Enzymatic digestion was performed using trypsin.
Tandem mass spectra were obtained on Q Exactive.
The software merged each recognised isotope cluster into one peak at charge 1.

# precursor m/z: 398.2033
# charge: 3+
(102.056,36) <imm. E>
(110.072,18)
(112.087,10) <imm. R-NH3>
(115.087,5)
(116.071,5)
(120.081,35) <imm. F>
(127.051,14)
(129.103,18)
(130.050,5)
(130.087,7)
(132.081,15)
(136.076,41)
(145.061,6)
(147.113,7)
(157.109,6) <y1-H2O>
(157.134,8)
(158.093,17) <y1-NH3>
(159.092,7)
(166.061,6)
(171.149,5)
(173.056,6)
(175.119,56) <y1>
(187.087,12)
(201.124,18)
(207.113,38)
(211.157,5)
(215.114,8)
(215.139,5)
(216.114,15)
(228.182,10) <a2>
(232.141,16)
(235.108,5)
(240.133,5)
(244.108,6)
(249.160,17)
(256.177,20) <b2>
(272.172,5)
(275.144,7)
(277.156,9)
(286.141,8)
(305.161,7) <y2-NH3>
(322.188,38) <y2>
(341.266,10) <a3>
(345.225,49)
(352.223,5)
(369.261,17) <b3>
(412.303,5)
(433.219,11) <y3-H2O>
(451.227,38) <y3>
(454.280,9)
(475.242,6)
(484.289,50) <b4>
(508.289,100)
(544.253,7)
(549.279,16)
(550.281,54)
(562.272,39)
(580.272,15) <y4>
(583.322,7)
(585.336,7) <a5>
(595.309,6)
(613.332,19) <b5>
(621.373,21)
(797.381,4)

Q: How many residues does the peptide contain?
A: Residues: 9.

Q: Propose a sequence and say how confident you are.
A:
1. RVLDEEEFR [99%]

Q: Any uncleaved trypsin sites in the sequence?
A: 1 altogether: after R1.